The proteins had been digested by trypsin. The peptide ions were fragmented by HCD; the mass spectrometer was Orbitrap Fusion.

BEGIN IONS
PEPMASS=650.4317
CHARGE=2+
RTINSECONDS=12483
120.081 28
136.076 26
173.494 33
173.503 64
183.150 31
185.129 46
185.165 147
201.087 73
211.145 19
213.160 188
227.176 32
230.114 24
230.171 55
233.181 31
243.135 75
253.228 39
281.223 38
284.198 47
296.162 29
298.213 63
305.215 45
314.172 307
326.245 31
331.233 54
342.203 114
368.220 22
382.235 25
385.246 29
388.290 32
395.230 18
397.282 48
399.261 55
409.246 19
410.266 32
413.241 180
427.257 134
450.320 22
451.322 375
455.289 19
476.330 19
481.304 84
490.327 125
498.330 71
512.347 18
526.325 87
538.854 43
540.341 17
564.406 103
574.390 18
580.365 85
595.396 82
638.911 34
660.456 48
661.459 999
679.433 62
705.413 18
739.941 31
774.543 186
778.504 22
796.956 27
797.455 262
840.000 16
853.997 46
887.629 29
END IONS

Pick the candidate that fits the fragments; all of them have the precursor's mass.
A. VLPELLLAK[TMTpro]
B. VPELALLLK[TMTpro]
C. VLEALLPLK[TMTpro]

VLEALLPLK[TMTpro], candidate C.

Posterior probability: 0.99
Peak labels: 183.15 (internal-LP-CO), 185.13 (internal-AL), 185.17 (a2), 201.09 (internal-EA), 211.15 (internal-LP), 213.16 (b2), 227.18 (internal-LL), 243.14 (internal-LE), 296.16 (internal-LEA-H2O), 298.21 (internal-ALL), 305.22 (intact tag), 314.17 (internal-LEA), 342.20 (b3), 385.25 (a4), 395.23 (b4-H2O), 413.24 (b4), 427.26 (internal-LEAL), 451.32 (y1), 498.33 (a5), 526.33 (b5), 564.41 (y2), 661.46 (y3), 774.54 (y4), 887.63 (y5)